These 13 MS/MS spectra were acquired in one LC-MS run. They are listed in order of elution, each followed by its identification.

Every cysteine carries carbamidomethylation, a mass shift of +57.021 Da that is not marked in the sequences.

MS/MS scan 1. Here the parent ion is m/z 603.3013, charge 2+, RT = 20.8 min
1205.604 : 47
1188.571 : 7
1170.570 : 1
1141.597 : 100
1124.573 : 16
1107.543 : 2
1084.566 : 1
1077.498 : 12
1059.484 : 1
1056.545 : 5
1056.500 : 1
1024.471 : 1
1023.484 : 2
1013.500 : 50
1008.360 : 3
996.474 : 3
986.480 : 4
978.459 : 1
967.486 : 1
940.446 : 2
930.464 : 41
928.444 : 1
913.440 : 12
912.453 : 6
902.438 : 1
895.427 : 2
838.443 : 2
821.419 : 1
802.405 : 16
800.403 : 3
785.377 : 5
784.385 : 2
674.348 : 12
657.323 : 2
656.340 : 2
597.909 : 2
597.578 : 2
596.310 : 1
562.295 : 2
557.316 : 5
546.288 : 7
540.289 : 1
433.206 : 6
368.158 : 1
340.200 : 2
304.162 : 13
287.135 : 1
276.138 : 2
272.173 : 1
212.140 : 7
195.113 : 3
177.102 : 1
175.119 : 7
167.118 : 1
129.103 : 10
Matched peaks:
mz,ion
175.119,y1
212.140,b2-CH4SO
276.138,b2
287.135,y2-NH3
304.162,y2
340.200,b3-CH4SO
433.206,y3
546.288,y4
656.340,y5-H2O
657.323,y5-NH3
674.348,y5
785.377,y6-NH3
802.405,y6
838.443,b7-CH4SO
902.438,b7
912.453,y7-H2O
913.440,y7-NH3
930.464,y7
967.486,b8-CH4SO
1013.500,y8-CH4SO
1059.484,y8-H2O
1077.498,y8
Peptide: KM(+15.99)QQQLEER
Probability: 99%
Molecular formula: C48H84N16O18S
Error: +0.9 ppm
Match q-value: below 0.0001
Order not shown by the fragments: none

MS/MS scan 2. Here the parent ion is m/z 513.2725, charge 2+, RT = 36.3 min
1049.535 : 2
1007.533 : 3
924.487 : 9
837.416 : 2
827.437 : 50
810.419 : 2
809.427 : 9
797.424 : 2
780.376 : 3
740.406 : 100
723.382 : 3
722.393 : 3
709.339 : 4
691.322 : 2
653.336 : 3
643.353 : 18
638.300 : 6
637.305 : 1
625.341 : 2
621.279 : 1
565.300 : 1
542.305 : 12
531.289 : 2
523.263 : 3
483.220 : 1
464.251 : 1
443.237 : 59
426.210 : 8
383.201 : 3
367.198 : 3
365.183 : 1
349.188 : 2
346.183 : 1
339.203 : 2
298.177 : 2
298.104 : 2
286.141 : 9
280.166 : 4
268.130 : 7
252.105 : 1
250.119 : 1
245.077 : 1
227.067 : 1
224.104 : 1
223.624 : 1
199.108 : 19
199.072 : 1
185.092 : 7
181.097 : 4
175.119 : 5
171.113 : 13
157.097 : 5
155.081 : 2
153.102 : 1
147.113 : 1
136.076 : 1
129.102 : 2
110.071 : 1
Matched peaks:
mz,ion
155.081,internal PG
157.097,internal PS-CO
171.113,a2
175.119,y1
181.097,b2-H2O
185.092,internal PS
199.108,b2
268.130,b3-H2O
280.166,internal PTV-H2O
286.141,b3
298.177,internal PTV
346.183,y3
365.183,b4-H2O
426.210,y4-NH3
443.237,y4
542.305,y5
565.300,b6-H2O
625.341,y6-H2O
643.353,y6
722.393,y7-H2O
723.382,y7-NH3
740.406,y7
809.427,y8-H2O
827.437,y8
924.487,y9
Peptide: TPSPTVPGNR
Probability: 99%
Molecular formula: C43H72N14O15
Error: +0.3 ppm
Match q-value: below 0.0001
Order not shown by the fragments: G8-N9

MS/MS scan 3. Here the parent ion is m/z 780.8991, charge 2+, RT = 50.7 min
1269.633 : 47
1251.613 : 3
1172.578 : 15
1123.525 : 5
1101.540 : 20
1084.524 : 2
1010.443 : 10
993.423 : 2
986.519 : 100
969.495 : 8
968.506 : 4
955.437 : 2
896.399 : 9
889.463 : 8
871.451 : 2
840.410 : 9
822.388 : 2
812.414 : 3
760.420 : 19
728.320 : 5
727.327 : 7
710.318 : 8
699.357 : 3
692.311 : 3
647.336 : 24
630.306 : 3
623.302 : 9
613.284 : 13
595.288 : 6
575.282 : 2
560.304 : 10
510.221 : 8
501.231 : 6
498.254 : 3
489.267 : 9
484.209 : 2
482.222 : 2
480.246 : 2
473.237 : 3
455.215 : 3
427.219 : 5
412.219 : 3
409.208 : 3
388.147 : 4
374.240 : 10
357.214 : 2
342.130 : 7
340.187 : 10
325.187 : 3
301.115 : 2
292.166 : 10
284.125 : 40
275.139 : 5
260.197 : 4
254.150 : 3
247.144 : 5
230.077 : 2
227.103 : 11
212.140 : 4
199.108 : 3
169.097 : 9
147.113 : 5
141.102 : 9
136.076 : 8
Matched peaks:
mz,ion
136.076,imm(Y)
141.102,internal PA-CO
147.113,y1
169.097,internal PA
199.108,internal PE-CO
227.103,internal PE
230.077,internal DN
260.197,y2
275.139,b2-NH3
284.125,internal PAD
292.166,b2
301.115,internal ADN
340.187,internal PEL
342.130,internal DPE
357.214,y3-NH3
374.240,y3
388.147,internal SADN
412.219,internal KPAD
427.219,internal PELS
455.215,internal DPEL
489.267,y4
498.254,internal PELSA
510.221,internal PADPE
560.304,y5
575.282,b5
613.284,internal PELSAD
623.302,internal PADPEL
630.306,y6-NH3
647.336,y6
760.420,y7
871.451,y8-H2O
889.463,y8
968.506,y9-H2O
969.495,y9-NH3
986.519,y9
1084.524,y10-NH3
1101.540,y10
1172.578,y11
1251.613,y12-H2O
1269.633,y12
Peptide: YKPADPELSADNIK
Probability: 99%
Molecular formula: C69H109N17O24
Error: +0.3 ppm
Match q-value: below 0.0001
Order not shown by the fragments: Y1-K2

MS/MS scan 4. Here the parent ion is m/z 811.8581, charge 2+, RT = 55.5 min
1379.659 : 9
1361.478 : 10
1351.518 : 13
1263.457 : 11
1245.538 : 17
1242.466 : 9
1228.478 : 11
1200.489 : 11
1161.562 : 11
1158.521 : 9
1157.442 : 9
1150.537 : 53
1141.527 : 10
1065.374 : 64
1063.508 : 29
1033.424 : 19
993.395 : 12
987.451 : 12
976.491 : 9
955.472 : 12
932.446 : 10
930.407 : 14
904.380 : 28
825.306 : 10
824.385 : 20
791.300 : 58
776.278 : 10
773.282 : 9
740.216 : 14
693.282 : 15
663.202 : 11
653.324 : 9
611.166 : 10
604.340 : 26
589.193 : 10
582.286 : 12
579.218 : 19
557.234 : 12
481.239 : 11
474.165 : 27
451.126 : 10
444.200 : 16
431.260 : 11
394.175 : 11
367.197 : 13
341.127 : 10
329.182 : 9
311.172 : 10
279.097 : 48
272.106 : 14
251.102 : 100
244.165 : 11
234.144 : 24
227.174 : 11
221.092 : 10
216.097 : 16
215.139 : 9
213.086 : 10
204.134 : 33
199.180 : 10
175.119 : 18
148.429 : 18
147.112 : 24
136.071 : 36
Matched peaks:
mz,ion
147.112,y1
204.134,y2
251.102,a2
279.097,b2
367.197,y3
481.239,y4
582.286,y5
653.324,y6
824.385,y8
987.451,y9
1158.521,y11
1245.538,y12
Peptide: DYVSGNYGNATNYGK
Probability: 99%
Molecular formula: C70H99N19O26
Error: +0.5 ppm
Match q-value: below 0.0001
Order not shown by the fragments: D1-Y2, G5-N6, G8-N9

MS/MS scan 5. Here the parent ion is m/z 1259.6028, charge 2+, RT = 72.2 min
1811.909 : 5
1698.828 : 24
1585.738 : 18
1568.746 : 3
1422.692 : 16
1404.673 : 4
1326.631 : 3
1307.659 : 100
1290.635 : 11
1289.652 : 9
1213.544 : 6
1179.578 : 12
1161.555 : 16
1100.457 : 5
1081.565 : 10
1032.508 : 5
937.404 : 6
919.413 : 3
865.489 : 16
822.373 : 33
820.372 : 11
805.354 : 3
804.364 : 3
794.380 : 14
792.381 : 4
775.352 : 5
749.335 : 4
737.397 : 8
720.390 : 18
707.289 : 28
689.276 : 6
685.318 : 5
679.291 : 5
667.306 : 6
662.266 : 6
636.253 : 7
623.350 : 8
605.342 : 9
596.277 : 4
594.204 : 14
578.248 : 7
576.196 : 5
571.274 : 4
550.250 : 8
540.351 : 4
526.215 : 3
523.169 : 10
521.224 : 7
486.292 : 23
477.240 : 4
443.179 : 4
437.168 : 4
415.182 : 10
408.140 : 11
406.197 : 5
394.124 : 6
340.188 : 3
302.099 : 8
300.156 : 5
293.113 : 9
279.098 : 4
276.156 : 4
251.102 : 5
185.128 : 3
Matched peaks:
mz,ion
185.128,b2
251.102,internal DY-CO
276.156,y2
279.098,internal DY
293.113,internal YE
300.156,b3
302.099,internal ADD
340.188,internal PLE
394.124,internal DDY
406.197,internal YEI
408.140,internal DYE
415.182,b4
443.179,internal DPET
486.292,y4
521.224,internal DYEI
523.169,internal DDYE
550.250,a5
571.274,internal PETDK
578.248,b5
605.342,y5-H2O
623.350,y5
679.291,a6
685.318,internal PETDKN
689.276,b6-H2O
707.289,b6
737.397,y6
792.381,a7
820.372,b7
865.489,y7
1081.565,y9
1289.652,y11-H2O
1290.635,y11-NH3
1307.659,y11
1404.673,y12-H2O
1422.692,y12
1585.738,y13
1698.828,y14
1811.909,y15
Peptide: LADDYEILYDPETDKNHPLEK
Probability: 99%
Molecular formula: C112H168N26O40
Error: -0.0 ppm
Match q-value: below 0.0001
Order not shown by the fragments: L1-A2, P11-E12, T13-D14, P18-L19, E20-K21

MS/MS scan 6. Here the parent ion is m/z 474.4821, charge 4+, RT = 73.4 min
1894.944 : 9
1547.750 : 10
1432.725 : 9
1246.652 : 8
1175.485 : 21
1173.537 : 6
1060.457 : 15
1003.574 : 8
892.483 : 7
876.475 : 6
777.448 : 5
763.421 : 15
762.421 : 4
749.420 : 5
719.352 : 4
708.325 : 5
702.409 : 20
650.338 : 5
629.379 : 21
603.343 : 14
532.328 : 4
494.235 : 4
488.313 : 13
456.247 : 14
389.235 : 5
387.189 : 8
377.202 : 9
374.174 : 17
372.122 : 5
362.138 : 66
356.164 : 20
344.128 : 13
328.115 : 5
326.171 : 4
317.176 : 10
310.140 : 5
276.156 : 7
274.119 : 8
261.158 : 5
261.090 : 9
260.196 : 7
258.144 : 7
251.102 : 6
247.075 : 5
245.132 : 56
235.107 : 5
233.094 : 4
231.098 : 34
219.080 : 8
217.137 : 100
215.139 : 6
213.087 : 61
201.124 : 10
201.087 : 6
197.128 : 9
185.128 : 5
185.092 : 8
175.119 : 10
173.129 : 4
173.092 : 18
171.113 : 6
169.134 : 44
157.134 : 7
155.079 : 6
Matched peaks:
mz,ion
173.092,a2
201.087,b2
260.196,y2
488.313,y4
1003.574,y8
1246.652,y10
1432.725,y11
1547.750,y12
Peptide: AEFDWDQHLQHDIIK
Probability: 85%
Molecular formula: C86H123N23O26
Error: -0.9 ppm
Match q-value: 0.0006
Order not shown by the fragments: A1-E2, D6-Q7, H8-H11, D12-I13, I14-K15

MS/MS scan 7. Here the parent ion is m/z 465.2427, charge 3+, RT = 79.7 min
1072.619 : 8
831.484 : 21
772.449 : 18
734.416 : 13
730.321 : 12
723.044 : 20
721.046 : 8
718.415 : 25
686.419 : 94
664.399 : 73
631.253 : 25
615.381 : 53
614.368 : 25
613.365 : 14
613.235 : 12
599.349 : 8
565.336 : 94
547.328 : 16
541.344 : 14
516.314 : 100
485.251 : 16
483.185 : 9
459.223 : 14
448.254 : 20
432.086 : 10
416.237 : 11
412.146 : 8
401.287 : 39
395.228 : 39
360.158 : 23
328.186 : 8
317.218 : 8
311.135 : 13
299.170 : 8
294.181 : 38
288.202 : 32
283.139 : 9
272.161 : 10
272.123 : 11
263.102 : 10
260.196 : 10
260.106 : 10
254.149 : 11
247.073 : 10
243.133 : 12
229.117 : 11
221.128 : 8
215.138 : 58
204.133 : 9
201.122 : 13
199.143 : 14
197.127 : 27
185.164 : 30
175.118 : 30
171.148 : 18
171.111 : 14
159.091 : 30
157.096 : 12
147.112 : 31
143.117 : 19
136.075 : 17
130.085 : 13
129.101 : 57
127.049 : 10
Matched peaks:
mz,ion
129.101,y1-H2O
130.085,y1-NH3
147.112,y1
254.149,internal VAT-H2O
272.161,internal VAT
294.181,y2
299.170,internal GAAV
395.228,y3
448.254,y4-H2O
547.328,y5-H2O
565.336,y5
613.235,b7-H2O
631.253,b7
664.399,y6
730.321,b8
1072.619,y11-H2O
Peptide: GDMQGAAVVVATFK
Probability: 90%
Molecular formula: C61H100N16O19S
Error: -0.6 ppm
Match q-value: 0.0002
Order not shown by the fragments: G1-A7, V10-A11

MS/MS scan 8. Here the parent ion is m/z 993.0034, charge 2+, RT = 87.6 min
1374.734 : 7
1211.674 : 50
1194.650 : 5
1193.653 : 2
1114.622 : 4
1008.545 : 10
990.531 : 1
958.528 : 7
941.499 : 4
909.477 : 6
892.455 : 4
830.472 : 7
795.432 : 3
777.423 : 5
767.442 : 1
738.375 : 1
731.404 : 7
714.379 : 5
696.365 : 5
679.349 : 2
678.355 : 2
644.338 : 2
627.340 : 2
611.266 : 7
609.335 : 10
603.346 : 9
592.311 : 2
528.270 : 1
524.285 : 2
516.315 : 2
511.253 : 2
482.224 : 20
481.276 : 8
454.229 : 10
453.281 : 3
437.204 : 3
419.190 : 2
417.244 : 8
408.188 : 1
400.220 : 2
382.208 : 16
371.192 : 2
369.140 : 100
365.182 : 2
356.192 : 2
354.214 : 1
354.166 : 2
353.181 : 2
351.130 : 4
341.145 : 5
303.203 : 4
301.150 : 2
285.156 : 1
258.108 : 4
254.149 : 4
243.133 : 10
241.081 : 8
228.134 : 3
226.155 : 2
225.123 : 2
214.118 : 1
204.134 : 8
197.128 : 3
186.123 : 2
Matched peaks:
mz,ion
186.123,y2-H2O
204.134,y2
214.118,internal VN
225.123,internal LE-H2O
228.134,internal VQ
241.081,b2
243.133,internal LE
254.149,internal PGV
258.108,internal EQ
285.156,internal GVQ
301.150,internal SVN
303.203,y3
341.145,a3
351.130,b3-H2O
353.181,internal EQL-H2O
356.192,internal QVQ
369.140,b3
371.192,internal EQL
382.208,internal PGVQ
400.220,y4-NH3
417.244,y4
454.229,a4
481.276,internal PGVQV
482.224,b4
516.315,y5
603.346,y6
609.335,internal PGVQVQ
611.266,b5
714.379,y7-NH3
731.404,y7
830.472,y8
941.499,y9-NH3
958.528,y9
1114.622,y11
1193.653,y12-H2O
1194.650,y12-NH3
1211.674,y12
1374.734,y13
Peptide: (-17.03)-QEQLEYPGVQVQSVNVGK
Probability: 99%
Molecular formula: C87H137N23O30
Error: +1.0 ppm
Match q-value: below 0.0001
Order not shown by the fragments: Q1-E2, G8-V9, G17-K18

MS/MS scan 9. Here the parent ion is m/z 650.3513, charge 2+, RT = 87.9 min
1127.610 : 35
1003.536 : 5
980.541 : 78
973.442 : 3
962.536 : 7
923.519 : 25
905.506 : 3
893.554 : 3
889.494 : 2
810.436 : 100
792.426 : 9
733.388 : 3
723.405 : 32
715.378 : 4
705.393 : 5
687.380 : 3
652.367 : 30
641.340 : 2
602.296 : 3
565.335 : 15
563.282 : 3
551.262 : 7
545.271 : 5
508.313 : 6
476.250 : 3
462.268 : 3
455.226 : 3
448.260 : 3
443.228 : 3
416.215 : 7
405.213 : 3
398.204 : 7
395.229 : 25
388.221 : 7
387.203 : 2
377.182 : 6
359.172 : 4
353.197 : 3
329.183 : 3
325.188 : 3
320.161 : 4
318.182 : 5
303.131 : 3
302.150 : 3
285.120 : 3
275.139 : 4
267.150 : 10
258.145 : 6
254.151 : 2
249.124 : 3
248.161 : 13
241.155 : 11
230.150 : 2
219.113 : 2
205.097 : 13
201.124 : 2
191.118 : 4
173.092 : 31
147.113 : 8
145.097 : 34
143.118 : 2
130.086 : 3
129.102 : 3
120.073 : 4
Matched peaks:
mz,ion
129.102,y1-H2O
130.086,y1-NH3
145.097,a2
147.113,y1
173.092,b2
191.118,internal AF-CO
201.124,internal LS
205.097,internal FG
219.113,internal AF
230.150,y2-H2O
248.161,y2
249.124,internal FT
258.145,internal GLS
302.150,b3-H2O
303.131,internal SASG
318.182,internal FGL
320.161,b3
329.183,internal GLSA
353.197,y7-H2O(2+)
359.172,b4-H2O
377.182,b4
395.229,y3
405.213,internal FGLS
462.268,y9(2+)
508.313,y4
565.335,y5
641.340,prec-H2O(2+)
652.367,y6
705.393,y7-H2O
723.405,y7
792.426,y8-H2O
810.436,y8
905.506,y9-H2O
923.519,y9
962.536,y10-H2O
980.541,y10
1127.610,y11
Peptide: TAFGLSASGLFTK
Probability: 99%
Molecular formula: C60H94N14O18
Error: +0.8 ppm
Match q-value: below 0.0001
Order not shown by the fragments: T1-A2

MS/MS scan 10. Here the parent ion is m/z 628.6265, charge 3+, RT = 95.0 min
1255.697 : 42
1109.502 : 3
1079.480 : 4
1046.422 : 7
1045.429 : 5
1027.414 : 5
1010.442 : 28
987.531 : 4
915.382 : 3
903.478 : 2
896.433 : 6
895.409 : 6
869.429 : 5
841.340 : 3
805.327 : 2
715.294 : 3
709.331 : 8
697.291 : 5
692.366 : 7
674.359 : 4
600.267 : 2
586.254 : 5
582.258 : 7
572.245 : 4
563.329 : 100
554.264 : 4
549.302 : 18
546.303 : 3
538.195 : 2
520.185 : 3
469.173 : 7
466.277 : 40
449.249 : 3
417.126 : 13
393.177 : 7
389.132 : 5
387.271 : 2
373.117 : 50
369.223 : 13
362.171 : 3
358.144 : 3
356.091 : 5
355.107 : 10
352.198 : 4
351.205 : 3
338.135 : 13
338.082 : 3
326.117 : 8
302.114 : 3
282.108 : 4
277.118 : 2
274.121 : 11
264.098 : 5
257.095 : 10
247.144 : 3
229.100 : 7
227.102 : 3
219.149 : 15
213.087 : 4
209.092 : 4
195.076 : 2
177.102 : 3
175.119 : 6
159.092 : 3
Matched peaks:
mz,ion
159.092,imm(W)
175.119,y1
209.092,b2-H2O
227.102,b2
277.118,internal FE
302.114,internal DW
338.135,b3-H2O
352.198,y3-NH3
358.144,internal PEM
369.223,y3
449.249,y4-NH3
466.277,y4
469.173,b4-H2O
546.303,y5-NH3
563.329,y5
582.258,b5-H2O
586.254,internal PEMID
600.267,b5
674.359,y6-H2O
692.366,y6
697.291,b6-H2O
715.294,b6
1027.414,b9-H2O
1045.429,b9
Peptide: EPEMIDWSGFEPPPPR
Probability: 99%
Molecular formula: C86H122N20O26S
Error: +0.9 ppm
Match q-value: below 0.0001
Order not shown by the fragments: E1-P2, E3-I5, W7-G9

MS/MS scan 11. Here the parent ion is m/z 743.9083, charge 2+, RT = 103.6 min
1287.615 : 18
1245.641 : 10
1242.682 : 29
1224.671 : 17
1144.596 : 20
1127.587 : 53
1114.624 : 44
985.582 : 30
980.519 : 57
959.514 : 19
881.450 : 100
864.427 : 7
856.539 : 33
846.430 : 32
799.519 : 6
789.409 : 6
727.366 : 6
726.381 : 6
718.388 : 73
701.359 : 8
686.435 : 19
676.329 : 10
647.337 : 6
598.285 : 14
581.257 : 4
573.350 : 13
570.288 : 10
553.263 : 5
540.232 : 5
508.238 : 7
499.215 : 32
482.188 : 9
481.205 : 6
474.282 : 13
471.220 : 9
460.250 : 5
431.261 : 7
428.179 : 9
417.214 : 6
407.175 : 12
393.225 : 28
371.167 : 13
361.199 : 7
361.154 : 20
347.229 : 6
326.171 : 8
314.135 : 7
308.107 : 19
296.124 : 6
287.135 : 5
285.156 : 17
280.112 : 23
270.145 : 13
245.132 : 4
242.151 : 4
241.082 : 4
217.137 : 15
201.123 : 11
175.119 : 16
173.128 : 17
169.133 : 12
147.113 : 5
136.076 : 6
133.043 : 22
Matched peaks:
mz,ion
175.119,y1
217.137,a2
245.132,b2
361.199,y2
474.282,y3
573.350,y4
686.435,y5
799.519,y6
856.539,y7
985.582,y8
1114.624,y9
1224.671,y10-H2O
1242.682,y10
Peptide: IMQEEGLLVLWR
Probability: 99%
Molecular formula: C68H111N17O18S
Error: +0.5 ppm
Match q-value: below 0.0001
Order not shown by the fragments: I1-M2

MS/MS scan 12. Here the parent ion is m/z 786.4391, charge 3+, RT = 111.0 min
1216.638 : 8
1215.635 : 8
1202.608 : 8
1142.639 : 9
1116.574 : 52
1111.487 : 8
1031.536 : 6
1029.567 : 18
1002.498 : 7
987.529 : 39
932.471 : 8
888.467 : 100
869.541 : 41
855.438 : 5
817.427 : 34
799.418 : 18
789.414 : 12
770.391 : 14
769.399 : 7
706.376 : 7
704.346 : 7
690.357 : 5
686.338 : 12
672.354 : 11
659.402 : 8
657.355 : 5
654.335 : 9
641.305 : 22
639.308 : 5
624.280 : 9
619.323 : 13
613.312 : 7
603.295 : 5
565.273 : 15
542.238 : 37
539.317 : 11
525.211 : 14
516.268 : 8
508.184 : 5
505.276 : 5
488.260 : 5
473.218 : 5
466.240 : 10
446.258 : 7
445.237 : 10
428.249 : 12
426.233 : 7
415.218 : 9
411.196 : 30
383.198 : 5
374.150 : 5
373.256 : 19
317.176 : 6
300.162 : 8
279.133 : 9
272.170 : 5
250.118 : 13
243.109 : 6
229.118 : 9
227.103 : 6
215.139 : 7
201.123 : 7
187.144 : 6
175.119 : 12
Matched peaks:
mz,ion
187.144,internal TL-CO
201.123,y2-NH3
215.139,internal TL
229.118,internal VE
426.233,internal PLTN
445.237,b4
516.268,b5
539.317,internal PLTNL
603.295,b6
659.402,y6
686.338,b7-H2O
704.346,b7
799.418,b8-H2O
817.427,b8
869.541,y8
888.467,b9
987.529,b10
1029.567,y9
1116.574,b11
1142.639,y10
1215.635,b12
1216.638,b12+i
Peptide: AHVHASTLAVEVLCPLTNLLAK
Probability: 99%
Molecular formula: C105H177N29O30S
Error: +0.8 ppm
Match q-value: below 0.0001
Order not shown by the fragments: A1-H4, P15-L16, T17-K22

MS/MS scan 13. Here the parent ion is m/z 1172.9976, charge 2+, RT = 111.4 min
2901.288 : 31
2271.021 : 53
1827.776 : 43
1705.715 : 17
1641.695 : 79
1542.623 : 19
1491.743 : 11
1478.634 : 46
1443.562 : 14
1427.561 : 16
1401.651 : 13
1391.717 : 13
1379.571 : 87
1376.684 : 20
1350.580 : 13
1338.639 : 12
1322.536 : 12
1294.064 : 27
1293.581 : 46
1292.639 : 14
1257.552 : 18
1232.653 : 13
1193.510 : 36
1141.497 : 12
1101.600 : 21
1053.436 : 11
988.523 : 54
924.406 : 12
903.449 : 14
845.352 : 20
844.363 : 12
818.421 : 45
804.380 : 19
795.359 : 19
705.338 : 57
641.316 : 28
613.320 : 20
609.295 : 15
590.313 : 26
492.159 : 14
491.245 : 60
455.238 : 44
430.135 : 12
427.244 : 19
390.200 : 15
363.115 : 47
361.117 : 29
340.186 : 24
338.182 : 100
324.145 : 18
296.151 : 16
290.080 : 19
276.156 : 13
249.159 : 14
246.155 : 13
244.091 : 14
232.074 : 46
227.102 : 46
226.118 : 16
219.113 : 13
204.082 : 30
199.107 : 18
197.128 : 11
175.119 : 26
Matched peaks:
mz,ion
204.082,a2
232.074,b2
276.156,y2
361.117,internal CEA
363.115,b3
390.200,y3
491.245,y4
492.159,internal AMCE
590.313,y5
705.338,y6
818.421,y7
988.523,y9
1101.600,y10
1232.653,y11
1376.684,y13
1491.743,y14
Peptide: CAMCEAMDGSMIGIIDVTNEK
Probability: 98%
Molecular formula: C93H157N25O35S5
Error: -3.0 ppm
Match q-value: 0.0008
Order not shown by the fragments: C1-A2, C4-M7, G9-S10, G13-I14, E20-K21

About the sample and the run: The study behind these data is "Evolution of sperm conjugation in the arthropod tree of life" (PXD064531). Experimental condition: organism: Cuerna striata; material: spermatostyles (pooled from several males); extract: SDS-PAGE gel slice, in-gel tryptic digest; fraction: gel slice 3. The protein sample was treated with trypsin for digestion. Instrument = Orbitrap Fusion Lumos.